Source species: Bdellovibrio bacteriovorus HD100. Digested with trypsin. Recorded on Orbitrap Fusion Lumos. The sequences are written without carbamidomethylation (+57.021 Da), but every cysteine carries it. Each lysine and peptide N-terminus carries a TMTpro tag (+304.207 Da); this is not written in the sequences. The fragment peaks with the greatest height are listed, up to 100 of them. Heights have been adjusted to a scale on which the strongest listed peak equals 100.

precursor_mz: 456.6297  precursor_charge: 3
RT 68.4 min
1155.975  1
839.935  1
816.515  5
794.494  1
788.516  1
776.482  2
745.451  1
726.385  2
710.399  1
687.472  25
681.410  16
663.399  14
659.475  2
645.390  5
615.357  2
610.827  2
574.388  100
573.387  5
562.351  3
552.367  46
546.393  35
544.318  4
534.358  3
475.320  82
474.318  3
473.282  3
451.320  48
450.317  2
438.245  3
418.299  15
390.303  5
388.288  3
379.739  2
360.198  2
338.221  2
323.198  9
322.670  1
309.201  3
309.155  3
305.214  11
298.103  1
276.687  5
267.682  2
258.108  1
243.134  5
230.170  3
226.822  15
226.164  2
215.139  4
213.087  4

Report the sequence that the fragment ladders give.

A neutral mass of 1366.867 Da follows from the precursor at m/z 456.6297 with charge 3+.

From a start of water plus a proton (19.018), the y ions read from the C-terminal end:
y1 451.320: +432.302 = K(+304.21)
y2 552.367: +101.047 = T
y3 681.410: +129.043 = E
y4 794.494: +113.084 = L/I
Interval from the last y ion to the full peptide (MH+): 573.38 = perhaps L/I + R, after taking off the terminal +304.21 (order unknown)

b series, read from the N-terminus, beginning at a proton (1.007):
b1 418.299: +417.292 = L/I with the terminal +304.21
b2 475.320: +57.021 = G
b3 574.388: +99.068 = V
b4 687.472: +113.084 = L/I
b5 816.515: +129.043 = E
Last b ion to whole peptide (MH+, less water): 533.35 = perhaps K(+304.21) + T (order unknown)

The peptide comes out as LGVLETK, calculated mass 1366.868 Da. The masses do not tell L from I, so that choice is not read from the ladders.

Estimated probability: 95%
Peak annotations:
215.139 LE-CO internal
226.164 y1++
243.134 LE internal
267.682 y2-H2O++
276.687 y2++
305.214 intact tag
390.303 a1
418.299 b1
451.320 y1
475.320 b2
534.358 y2-H2O
546.393 a3
552.367 y2
574.388 b3
659.475 a4
663.399 y3-H2O
681.410 y3
687.472 b4
776.482 y4-H2O
788.516 a5
794.494 y4
816.515 b5